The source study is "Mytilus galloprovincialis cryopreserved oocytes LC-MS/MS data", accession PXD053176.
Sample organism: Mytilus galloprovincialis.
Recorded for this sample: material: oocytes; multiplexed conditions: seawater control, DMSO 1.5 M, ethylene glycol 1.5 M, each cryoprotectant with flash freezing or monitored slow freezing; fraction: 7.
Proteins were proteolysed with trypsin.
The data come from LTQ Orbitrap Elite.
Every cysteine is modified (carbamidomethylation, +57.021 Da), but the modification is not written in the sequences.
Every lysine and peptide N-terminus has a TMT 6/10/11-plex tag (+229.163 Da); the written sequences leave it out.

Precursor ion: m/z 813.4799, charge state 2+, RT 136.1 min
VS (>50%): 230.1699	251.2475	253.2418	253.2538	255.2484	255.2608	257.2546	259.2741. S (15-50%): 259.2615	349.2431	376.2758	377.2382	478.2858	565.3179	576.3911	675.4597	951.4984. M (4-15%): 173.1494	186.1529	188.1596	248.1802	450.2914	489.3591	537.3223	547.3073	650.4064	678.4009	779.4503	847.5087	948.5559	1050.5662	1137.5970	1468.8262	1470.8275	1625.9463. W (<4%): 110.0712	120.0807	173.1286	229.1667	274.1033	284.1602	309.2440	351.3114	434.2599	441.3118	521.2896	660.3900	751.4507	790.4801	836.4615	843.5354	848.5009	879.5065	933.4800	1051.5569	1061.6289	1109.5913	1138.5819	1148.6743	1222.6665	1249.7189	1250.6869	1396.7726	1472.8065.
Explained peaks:
  376.2758 y1
  489.3591 y2
  576.3911 y3
  675.4597 y4
  790.4801 y5
  847.5087 y6
  948.5559 y7
  1148.6743 y9
  1249.7189 y10
  377.2382 b1
  478.2858 b2
  565.3179 b3
  678.4009 b4
  779.4503 b5
  951.4984 b7
  1050.5662 b8
  1137.5970 b9
  1250.6869 b10
  547.3073 b3-H2O
  660.3900 b4-H2O
  933.4800 b7-H2O
  349.2431 a1
  450.2914 a2
  537.3223 a3
  650.4064 a4
  751.4507 a5
  1625.9463 precursor
  274.1033 TGD internal
  120.0807 imm(F)
  230.1699 tag ion
Interpretation: FTSLTGDVSLK
Posterior probability: 0.99
Modifications: only the fixed ones; Elemental formula: C68[13C]8H126N14[15N]2O22; Explained intensity: 39%; Cleavages seen: 10 of 10; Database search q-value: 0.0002; Precursor neutral mass: 1624.945 Da; Residues whose order the peaks leave open: none